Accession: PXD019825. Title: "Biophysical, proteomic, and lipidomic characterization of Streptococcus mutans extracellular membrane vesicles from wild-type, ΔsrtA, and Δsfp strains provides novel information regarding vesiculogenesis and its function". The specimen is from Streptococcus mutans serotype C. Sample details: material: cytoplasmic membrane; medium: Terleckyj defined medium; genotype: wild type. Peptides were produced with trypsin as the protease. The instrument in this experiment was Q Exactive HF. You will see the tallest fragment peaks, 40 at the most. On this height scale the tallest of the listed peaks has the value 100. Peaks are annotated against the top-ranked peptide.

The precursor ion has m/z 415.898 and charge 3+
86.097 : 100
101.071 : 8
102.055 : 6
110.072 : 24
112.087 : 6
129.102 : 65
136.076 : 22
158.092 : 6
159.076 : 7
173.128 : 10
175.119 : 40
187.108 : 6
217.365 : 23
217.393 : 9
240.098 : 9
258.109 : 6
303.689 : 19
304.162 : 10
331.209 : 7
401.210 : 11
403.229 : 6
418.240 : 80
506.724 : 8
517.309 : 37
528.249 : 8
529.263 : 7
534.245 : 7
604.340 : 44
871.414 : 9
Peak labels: y1 +R at 175.119, y3 +GV at 331.209, y4 +S at 418.240, y5 +V at 517.309, y6 +S at 604.340, b2 +AS at 159.076, b5 +LEQ at 529.263, y1-NH3 at 158.092, int(SV) at 187.108, int(EQ-H2O) at 240.098, int(EQ) at 258.109, imm(L/I) at 86.097, imm(Q) at 101.071, imm(E) at 102.055, imm(R-NH3) at 112.087
Rank 1: ASLEQLSVSGVR
P(correct): 99%
Formula: C52H92N16O19 | Theoretical neutral mass: 1244.6725 Da | Bonds covered: 7 of 11 | Order taken from the database: A1-S2, L3-Q5, G10-V11